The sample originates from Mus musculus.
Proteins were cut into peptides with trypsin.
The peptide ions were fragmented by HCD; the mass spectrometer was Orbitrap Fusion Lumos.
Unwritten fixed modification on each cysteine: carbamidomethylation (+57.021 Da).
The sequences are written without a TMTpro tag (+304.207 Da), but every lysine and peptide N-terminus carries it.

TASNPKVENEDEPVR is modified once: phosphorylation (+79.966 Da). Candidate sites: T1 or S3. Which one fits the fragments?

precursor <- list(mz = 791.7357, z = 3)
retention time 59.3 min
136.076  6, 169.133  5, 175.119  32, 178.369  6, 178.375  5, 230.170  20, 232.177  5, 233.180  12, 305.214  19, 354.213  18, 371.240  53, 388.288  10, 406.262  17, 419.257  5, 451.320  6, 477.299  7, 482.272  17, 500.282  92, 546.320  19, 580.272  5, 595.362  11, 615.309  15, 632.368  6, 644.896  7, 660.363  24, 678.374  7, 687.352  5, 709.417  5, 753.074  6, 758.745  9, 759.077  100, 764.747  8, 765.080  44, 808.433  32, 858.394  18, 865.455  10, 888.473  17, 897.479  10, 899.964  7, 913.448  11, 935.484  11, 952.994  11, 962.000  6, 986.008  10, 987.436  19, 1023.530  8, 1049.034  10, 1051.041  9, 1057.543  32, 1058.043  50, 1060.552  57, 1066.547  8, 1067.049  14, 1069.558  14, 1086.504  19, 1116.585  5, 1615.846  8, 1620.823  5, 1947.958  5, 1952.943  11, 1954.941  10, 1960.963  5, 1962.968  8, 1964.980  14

The modified residue is S3: TAS[+79.9663]NPKVENEDEPVR. The fragment evidence, b_1 at 406.262 and b_2 at 477.299, agrees with S3 but not with T1.

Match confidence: very high
Assigned peaks: 175.119 (y_1), 305.214 (intact tag), 354.213 (y_3-NH3), 371.240 (y_3), 406.262 (b_1), 477.299 (b_2), 482.272 (y_4-H2O), 500.282 (y_4), 546.320 (b_3-H3PO4), 595.362 (b_6-H3PO4^2), 615.309 (y_5), 644.896 (b_7-H3PO4^2), 660.363 (b_4-H3PO4), 709.417 (b_8-H3PO4^2), 759.077 (precursor-H3PO4^3), 808.433 (y_11^2), 858.394 (y_7), 865.455 (y_12^2), 888.473 (b_11-H3PO4^2), 899.964 (y_13-H3PO4^2), 935.484 (y_14-H3PO4^2), 952.994 (b_12-H3PO4^2), 987.436 (y_8), 1086.504 (y_9), 1615.846 (y_11)